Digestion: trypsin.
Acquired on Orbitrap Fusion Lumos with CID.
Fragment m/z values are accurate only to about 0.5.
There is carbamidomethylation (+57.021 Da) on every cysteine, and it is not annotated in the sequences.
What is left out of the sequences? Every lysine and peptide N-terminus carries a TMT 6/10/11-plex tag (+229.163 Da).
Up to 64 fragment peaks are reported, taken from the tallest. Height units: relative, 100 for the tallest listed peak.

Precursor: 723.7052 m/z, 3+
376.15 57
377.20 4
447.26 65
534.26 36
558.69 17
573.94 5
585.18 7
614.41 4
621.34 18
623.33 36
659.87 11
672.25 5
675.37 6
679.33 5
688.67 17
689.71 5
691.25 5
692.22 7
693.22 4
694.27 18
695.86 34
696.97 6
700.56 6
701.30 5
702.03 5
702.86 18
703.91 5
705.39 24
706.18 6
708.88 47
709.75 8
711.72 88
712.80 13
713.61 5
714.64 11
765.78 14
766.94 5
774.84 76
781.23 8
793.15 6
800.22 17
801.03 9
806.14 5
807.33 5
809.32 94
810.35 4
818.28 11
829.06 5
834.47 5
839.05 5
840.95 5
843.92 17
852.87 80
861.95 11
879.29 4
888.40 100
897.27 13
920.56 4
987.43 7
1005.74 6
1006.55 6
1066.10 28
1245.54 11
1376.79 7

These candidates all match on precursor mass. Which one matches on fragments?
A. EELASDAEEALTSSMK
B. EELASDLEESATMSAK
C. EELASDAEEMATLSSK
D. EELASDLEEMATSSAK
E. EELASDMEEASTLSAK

Candidate D, EELASDLEEMATSSAK.

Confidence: 0.99
Ions assigned: 376.15 [y1]; 377.20 [y1 M+1]; 447.26 [y2]; 534.26 [y3]; 558.69 [b8²⁺]; 614.41 [b9-H2O²⁺]; 621.34 [y4]; 623.33 [b9²⁺]; 672.25 [b4]; 688.67 [b10²⁺]; 705.39 [y5-NH3]; 765.78 [b12-H2O²⁺]; 774.84 [b12²⁺]; 809.32 [b13-H2O²⁺]; 818.28 [b13²⁺]; 852.87 [b14-H2O²⁺]; 861.95 [b14²⁺]; 888.40 [b15-H2O²⁺]; 897.27 [b15²⁺ or y15-H2O²⁺]; 987.43 [b7]; 1245.54 [b9]